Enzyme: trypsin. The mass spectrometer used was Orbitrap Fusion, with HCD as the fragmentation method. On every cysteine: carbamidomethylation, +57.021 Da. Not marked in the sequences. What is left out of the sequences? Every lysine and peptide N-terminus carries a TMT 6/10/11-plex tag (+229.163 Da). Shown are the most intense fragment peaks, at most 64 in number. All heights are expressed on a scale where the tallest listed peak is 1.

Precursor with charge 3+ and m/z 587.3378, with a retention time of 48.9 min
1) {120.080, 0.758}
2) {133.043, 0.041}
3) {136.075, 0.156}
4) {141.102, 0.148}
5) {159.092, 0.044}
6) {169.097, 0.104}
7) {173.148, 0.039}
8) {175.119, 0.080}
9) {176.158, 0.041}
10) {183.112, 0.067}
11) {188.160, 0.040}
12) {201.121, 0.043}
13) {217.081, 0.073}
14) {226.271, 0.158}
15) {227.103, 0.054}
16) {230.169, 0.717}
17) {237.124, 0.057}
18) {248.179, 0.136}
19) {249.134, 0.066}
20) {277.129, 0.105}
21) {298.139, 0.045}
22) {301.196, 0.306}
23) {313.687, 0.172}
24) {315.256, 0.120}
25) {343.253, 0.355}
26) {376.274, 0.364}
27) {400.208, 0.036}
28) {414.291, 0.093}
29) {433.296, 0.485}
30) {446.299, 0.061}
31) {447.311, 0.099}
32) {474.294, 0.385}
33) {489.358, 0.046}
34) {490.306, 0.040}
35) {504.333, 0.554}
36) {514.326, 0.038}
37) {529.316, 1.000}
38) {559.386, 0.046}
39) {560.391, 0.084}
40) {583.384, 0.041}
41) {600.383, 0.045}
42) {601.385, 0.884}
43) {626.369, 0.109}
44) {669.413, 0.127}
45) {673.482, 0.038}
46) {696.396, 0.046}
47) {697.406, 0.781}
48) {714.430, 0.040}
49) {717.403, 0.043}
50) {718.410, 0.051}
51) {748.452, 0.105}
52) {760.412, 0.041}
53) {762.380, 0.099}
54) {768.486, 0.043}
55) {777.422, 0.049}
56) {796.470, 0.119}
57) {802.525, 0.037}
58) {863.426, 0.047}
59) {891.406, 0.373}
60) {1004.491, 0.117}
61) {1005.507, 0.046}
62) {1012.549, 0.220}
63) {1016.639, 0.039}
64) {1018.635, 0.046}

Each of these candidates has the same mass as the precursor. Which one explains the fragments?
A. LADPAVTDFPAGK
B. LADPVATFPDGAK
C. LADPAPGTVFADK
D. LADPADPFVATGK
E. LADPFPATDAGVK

Answer: A

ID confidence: 0.99
Fragment annotation: 120.080 [Imm-F], 141.102 [PA-CO internal], 169.097 [PA internal], 183.112 [VT-H2O internal], 201.121 [VT internal], 217.081 [TD internal], 230.169 [cleaved tag], 301.196 [y4^2], 315.256 [a1], 343.253 [b1], 376.274 [y1], 414.291 [b2], 433.296 [y2], 504.333 [y3], 529.316 [b3], 601.385 [y4], 626.369 [b4], 669.413 [a5], 697.406 [b5], 748.452 [y5], 796.470 [b6], 1012.549 [b8]